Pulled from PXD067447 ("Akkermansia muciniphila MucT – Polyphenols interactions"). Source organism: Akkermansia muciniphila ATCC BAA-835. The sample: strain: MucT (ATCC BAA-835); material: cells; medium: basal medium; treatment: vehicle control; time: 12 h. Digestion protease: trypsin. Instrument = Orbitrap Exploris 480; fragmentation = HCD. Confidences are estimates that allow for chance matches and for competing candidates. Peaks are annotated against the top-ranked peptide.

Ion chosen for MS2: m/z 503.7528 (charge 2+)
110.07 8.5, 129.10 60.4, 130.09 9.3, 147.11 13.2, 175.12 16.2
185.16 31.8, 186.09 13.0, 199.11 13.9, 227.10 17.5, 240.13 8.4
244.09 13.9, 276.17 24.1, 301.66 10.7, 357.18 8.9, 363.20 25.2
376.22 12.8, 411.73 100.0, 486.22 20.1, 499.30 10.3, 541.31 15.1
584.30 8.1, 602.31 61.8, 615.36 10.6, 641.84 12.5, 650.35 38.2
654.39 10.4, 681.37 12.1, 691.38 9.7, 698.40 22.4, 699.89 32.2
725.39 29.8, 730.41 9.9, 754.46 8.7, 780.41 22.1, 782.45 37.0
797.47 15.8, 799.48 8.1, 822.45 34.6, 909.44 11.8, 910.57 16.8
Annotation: [(780.41, "y6"), (227.10, "b2"), (175.12, "y1"), (199.11, "a2"), (909.44, "y7")]
Putative peptide: PEAYKQDR, 50%
Precursor neutral mass: 1005.491 Da